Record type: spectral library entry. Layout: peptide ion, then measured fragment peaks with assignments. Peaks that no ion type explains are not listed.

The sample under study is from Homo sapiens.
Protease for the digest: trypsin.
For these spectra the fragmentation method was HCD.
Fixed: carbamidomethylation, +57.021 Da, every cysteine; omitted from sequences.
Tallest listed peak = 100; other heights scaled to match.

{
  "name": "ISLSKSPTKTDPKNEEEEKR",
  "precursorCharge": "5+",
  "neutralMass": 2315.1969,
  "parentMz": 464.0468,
  "mz_values": [173.128, 175.119, 201.123, 207.626, 216.134, 226.155, 272.148, 303.213, 327.202, 336.669, 345.175, 386.862, 416.248, 432.256, 467.216, 522.256, 522.751, 531.263, 543.277, 561.298, 571.280, 579.789, 579.822, 596.628, 668.336, 687.827, 690.340, 802.401, 819.382, 850.924, 894.438, 933.425, 1158.571],
  "intensity_values": [76, 21, 25, 10, 18, 13, 6, 19, 8, 5, 5, 100, 6, 13, 22, 4, 6, 33, 16, 16, 6, 60, 13, 5, 6, 7, 13, 5, 12, 10, 11, 28, 8],
  "assignment": ["a(2)", "y(1)", "b(2)", "y(3)-H2O^2", "int(SK)", "int(PK)", "y(4)-H2O^2", "y(2)", "int(PTK)", "y(5)-H2O^2", "int(KTD)", "y(9)^3", "int(SLSK)", "y(3)", "y(7)^2", "y(8)-H2O^2", "y(8)-NH3^2", "y(8)^2", "int(PTKTD)", "y(4)", "y(9)-NH3^2", "y(9)^2", "b(11)^2", "y(15)^3", "y(17)^3", "y(11)^2", "y(5)", "y(13)^2", "y(6)", "y(14)^2", "y(15)^2", "y(7)", "y(9)"]
}
Match confidence: high